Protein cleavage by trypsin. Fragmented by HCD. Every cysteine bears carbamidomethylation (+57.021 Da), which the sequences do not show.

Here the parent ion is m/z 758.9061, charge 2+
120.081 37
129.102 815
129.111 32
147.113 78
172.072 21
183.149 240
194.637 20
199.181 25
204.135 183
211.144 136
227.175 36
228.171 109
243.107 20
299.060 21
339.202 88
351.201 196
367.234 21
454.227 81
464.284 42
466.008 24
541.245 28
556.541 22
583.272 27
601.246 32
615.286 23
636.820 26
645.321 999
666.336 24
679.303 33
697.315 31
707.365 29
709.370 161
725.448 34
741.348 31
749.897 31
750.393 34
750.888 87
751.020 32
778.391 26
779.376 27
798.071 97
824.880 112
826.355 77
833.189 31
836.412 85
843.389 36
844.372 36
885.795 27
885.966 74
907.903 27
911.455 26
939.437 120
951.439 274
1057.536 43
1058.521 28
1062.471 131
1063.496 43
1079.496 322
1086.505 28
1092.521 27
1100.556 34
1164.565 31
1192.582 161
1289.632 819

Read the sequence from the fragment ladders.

Neutral precursor mass: 1515.798 Da, from m/z 758.9061 at charge 2+.

Take water plus a proton (19.018) as the start and read the y series from the C-terminus:
y1 147.113: +128.095 = K
y2 204.135: +57.022 = G
y3 351.201: +147.066 = F
y4 464.284: +113.083 = L/I
y6 707.365: +243.081 = maybe D + Q, or E + N, or G + W; order not shown
y7 836.412: +129.047 = a gap consistent with E
y8 951.439: +115.027 = D
y9 1079.496: +128.057 = Q
y10 1192.582: +113.086 = L/I
y11 1289.632: +97.050 = P
How far from the last y ion to MH+? 227.17 = maybe K + V; order not shown

Putting the steps together: [gap 227.17]PLQD[gap 129.047][gap 243.081]LFGK. This is not a full sequence. I and L are not distinguished.

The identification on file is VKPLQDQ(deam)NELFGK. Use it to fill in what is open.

227.17 = VK (calculated 227.163)
129.047 = Q(deam) (calculated 129.043)
243.081 = NE (calculated 243.086)
The whole peptide comes to 1515.793 Da, against 1515.798 measured.

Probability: 0.90
Also possible: VKPLQDQN(deam)ELFGK, probability 0.05
Peak identities (best match):
y1 +K: 147.113
y2 +G: 204.135
y3 +F: 351.201
y4 +L: 464.284
y6 +NE: 707.365
y7 +Q(deam): 836.412
y8 +D: 951.439
y9 +Q: 1079.496
y10 +L: 1192.582
y11 +P: 1289.632
y11^2: 645.321
y12^2 +K: 709.370
b2 +VK: 228.171
y1-H2O: 129.102
y9-NH3: 1062.471
b2-NH3: 211.144
b8-NH3^2: 454.227
prec-H2O^2: 749.897
prec-NH3^2: 750.393
internal PLQ: 339.202
internal PLQDQ(deam): 583.272
internal PLQDQ(deam)N: 697.315
imm F: 120.081